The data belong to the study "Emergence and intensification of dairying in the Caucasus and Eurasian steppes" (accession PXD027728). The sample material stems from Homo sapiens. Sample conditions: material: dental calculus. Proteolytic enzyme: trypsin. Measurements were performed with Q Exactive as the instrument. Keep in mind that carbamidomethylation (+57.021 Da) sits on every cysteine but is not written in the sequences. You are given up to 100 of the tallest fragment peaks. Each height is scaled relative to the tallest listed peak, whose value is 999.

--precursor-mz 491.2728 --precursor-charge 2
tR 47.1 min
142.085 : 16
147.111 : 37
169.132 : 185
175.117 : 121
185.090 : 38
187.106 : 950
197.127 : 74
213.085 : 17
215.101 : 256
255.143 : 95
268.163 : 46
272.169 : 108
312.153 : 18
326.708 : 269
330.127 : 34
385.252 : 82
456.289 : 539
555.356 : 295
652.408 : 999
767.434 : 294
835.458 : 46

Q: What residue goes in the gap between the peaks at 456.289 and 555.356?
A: Spacing 99.067 -> valine (V), residue mass 99.068.

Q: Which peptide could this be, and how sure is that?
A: N(+0.98)VN(+0.98)PVALPR
Match confidence: 98%

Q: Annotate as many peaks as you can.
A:
- y6, 652.41
- a2, 187.11
- y4, 456.29
- y5, 555.36
- y7, 767.43
- y6++, 326.71
- b2, 215.10
- PV-CO internal, 169.13
- y1, 175.12
- y2, 272.17
- y2-NH3, 255.14
- y3, 385.25
- PV internal, 197.13
- PVA internal, 268.16
- N(+0.98)P-CO internal, 185.09
- b3, 330.13
- VN(+0.98)P internal, 312.15
- N(+0.98)P internal, 213.09

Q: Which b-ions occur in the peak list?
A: b2 and b3.

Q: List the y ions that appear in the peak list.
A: y1, y2, y3, y4, y5, y6 and y7.

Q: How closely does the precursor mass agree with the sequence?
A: m/z calculated: 491.2718. Resulting error: +2.0 ppm.

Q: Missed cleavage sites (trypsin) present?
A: Zero.